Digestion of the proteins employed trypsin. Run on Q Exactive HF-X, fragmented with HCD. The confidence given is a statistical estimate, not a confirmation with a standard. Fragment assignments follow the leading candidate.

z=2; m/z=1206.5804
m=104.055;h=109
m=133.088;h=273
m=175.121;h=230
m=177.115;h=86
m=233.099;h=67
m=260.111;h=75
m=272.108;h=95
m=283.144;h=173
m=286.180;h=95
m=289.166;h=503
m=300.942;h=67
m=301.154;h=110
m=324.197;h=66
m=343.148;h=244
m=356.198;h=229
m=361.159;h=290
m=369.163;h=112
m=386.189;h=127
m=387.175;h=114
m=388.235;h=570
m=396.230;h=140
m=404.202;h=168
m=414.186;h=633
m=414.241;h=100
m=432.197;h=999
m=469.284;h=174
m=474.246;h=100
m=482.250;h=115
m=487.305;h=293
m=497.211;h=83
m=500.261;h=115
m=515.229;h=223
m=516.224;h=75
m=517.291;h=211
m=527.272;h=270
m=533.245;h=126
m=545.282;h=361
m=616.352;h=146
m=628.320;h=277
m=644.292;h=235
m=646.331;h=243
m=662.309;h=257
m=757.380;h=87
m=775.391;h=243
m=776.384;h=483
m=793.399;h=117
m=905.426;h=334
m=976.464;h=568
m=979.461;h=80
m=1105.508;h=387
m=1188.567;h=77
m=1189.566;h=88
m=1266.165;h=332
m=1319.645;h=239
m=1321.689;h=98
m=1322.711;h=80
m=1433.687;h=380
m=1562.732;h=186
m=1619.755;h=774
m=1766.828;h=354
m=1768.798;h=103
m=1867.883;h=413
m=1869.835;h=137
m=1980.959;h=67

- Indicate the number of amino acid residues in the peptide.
  Residue count: 22.

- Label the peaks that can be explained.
  b5: 432.197
y14: 1619.755
b5-H2O: 414.186
y3: 388.235
y8: 976.464
y2: 289.166
y6: 776.384
y16: 1867.883
y9: 1105.508
y12: 1433.687
b6: 545.282
y15: 1766.828
y7: 905.426
y4: 487.305
b4: 361.159
b7-H2O: 628.320
b6-H2O: 527.272
b4-H2O: 343.148
b8-H2O: 775.391
b7: 646.331
y11: 1319.645
y1: 175.121
a6: 517.291
y13: 1562.732
a5: 404.202
y5: 616.352
b8: 793.399
M immonium: 104.055
internal TAI: 286.180
b12-NH3: 1189.566
b10: 979.461
b3: 260.111
y17: 1980.959
internal MT: 233.099

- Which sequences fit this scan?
    AGMTAITFGENLTEAEC[Carbamidomethyl]EVVNR: confident